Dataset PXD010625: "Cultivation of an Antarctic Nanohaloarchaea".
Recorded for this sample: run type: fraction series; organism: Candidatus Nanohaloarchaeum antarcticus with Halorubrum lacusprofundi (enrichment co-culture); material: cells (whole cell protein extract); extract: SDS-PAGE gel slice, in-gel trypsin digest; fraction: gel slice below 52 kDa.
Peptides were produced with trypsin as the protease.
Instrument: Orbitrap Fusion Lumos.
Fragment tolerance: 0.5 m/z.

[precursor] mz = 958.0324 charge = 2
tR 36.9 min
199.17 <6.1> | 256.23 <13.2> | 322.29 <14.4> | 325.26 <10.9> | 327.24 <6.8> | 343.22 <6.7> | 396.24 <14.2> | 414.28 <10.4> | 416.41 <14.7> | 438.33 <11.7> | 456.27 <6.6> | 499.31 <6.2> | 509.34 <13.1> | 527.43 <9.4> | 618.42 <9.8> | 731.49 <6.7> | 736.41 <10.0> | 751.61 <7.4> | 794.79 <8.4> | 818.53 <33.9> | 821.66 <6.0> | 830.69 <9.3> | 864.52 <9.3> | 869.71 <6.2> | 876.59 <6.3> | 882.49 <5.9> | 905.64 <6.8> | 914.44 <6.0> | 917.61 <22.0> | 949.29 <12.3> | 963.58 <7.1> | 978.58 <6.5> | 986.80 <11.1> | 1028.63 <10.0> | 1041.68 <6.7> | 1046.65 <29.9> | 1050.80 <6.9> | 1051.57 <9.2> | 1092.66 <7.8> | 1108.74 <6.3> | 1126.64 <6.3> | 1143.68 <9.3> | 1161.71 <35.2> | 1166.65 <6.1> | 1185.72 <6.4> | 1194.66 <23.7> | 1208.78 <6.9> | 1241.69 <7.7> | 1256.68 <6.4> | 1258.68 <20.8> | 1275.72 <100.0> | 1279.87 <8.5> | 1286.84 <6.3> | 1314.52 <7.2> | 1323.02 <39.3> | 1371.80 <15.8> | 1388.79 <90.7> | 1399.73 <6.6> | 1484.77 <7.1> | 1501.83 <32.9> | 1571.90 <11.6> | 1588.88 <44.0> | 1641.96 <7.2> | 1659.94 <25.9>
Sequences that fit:
  AAIASLLNDEVSLSDKLR (secure, 99%)
PTMs: none
Chemical formula: C82H143N23O29
Backbone bonds with an ion: 12 of 17
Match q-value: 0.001
Fragment matches:
199.17 <6.1> ? | 256.23 <13.2> b3 | 322.29 <14.4> ? | 325.26 <10.9> ? | 327.24 <6.8> b4 | 343.22 <6.7> ? | 396.24 <14.2> b5-H2O | 414.28 <10.4> b5 | 416.41 <14.7> y3 | 438.33 <11.7> ? | 456.27 <6.6> ? | 499.31 <6.2> a6 | 509.34 <13.1> b6-H2O | 527.43 <9.4> b6 | 618.42 <9.8> y5 | 731.49 <6.7> y6 | 736.41 <10.0> b8-H2O | 751.61 <7.4> y13++ | 794.79 <8.4> ? | 818.53 <33.9> y7 | 821.66 <6.0> y15-H2O++ | 830.69 <9.3> y15++ | 864.52 <9.3> ? | 869.71 <6.2> b9 | 876.59 <6.3> ? | 882.49 <5.9> ? | 905.64 <6.8> ? | 914.44 <6.0> ? | 917.61 <22.0> y8 | 949.29 <12.3> parent-H2O++ | 963.58 <7.1> ? | 978.58 <6.5> ? | 986.80 <11.1> ? | 1028.63 <10.0> y9-H2O | 1041.68 <6.7> ? | 1046.65 <29.9> y9 | 1050.80 <6.9> ? | 1051.57 <9.2> ? | 1092.66 <7.8> ? | 1108.74 <6.3> ? | 1126.64 <6.3> ? | 1143.68 <9.3> y10-H2O | 1161.71 <35.2> y10 | 1166.65 <6.1> b12-H2O | 1185.72 <6.4> ? | 1194.66 <23.7> ? | 1208.78 <6.9> ? | 1241.69 <7.7> ? | 1256.68 <6.4> ? | 1258.68 <20.8> y11-NH3 | 1275.72 <100.0> y11 | 1279.87 <8.5> b13-H2O | 1286.84 <6.3> ? | 1314.52 <7.2> ? | 1323.02 <39.3> ? | 1371.80 <15.8> y12-NH3 | 1388.79 <90.7> y12 | 1399.73 <6.6> ? | 1484.77 <7.1> y13-NH3 | 1501.83 <32.9> y13 | 1571.90 <11.6> y14-NH3 | 1588.88 <44.0> y14 | 1641.96 <7.2> y15-H2O | 1659.94 <25.9> y15